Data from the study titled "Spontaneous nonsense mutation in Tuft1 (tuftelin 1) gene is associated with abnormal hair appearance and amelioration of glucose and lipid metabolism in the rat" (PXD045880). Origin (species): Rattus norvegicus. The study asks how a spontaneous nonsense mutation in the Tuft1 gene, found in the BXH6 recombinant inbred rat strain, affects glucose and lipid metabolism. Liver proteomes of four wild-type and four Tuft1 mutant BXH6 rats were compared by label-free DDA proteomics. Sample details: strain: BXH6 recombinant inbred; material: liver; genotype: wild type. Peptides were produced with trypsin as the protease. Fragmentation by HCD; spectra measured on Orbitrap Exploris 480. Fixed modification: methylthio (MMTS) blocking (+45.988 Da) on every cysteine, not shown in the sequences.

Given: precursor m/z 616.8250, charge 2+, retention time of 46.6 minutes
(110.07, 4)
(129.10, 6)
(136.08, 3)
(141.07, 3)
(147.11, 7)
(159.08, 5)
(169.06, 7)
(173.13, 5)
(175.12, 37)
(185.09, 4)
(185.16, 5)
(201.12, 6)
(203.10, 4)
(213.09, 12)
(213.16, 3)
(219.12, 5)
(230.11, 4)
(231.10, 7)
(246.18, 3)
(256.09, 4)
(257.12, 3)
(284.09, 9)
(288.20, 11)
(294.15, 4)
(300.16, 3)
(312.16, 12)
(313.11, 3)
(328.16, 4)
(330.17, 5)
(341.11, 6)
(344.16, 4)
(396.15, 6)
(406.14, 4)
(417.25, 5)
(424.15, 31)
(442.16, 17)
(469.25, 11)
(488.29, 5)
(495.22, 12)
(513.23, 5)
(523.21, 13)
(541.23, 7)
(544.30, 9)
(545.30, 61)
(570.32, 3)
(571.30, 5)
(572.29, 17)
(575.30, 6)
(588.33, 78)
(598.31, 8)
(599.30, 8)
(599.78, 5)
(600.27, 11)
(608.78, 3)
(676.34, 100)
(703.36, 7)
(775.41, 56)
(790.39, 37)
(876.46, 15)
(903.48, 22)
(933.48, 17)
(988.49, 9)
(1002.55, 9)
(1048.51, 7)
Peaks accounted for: y1 +K = 147.11, y2 +V = 246.18, y5 +AEE = 575.30, y6 +Q = 703.36, y7 +S = 790.39, y8 +L = 903.48, y9 +V = 1002.55, b2 +ET = 231.10, b3 +V = 330.17, y1-H2O = 129.10, b2-H2O = 213.09, b3-H2O = 312.16, a2 = 203.10
Proposed peptides:
* ETVLSQAEEVK 99%
Modifications: none | Mass error: +4.7 ppm | Protein match: A-kinase anchor protein 5 (Akap5, P24587) | Position in protein: 363-373 | Protein's organism: Rattus norvegicus | Observed mass: 1231.635 Da | Stretches of unproven order: E1-T2, A7-E9